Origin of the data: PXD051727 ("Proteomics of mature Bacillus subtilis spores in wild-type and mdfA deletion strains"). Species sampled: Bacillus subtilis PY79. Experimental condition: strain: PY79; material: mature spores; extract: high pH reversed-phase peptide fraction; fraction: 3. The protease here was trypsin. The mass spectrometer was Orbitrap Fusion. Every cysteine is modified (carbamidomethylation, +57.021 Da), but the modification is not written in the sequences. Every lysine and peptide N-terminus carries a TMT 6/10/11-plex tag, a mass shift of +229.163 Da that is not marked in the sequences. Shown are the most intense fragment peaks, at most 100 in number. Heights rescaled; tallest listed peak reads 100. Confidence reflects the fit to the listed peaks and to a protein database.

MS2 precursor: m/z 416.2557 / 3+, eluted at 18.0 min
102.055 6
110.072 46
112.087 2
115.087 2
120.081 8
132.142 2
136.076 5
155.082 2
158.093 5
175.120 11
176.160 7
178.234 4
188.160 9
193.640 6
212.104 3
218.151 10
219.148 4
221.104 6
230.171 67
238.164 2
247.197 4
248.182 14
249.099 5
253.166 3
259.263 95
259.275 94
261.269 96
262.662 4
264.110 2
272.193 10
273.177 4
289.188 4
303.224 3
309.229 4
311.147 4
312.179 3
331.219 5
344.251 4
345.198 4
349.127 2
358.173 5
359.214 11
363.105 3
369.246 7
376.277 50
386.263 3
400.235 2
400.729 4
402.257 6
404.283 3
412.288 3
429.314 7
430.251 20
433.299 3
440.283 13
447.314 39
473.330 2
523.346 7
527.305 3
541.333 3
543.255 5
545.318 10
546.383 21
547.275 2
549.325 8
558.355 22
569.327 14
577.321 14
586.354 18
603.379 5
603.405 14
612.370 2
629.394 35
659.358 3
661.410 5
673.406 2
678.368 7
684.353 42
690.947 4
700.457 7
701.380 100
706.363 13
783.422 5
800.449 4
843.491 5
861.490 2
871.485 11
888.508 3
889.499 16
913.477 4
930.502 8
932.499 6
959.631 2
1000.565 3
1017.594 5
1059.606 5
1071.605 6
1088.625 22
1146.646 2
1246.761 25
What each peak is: y1 376.277; y2 447.314; y3 546.383; y4 661.410; y6 861.490; b1^2+ 193.640; b3 586.354; b4 701.380; b5 800.449; b5^2+ 400.729; b6 871.485; b2-17 440.283; b3-17 569.327; b4-17 684.353; b5-17 783.422; a2 429.314; a3 558.355; a6 843.491; precursor 1246.761; imm. E 102.055; imm. R-17 112.087; intact tag 230.171
Assignment: RAEDVAK (confidence 0.99)
Modifications: only the fixed ones; Elemental formula: C48[13C]8H97N13[15N]2O16; Precursor mass error: +0.5 ppm; Bonds covered: 5 of 6; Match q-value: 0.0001; Protein's organism: Bacillus subtilis; Measured neutral mass: 1245.745 Da; Residues whose order the peaks leave open: A2-E3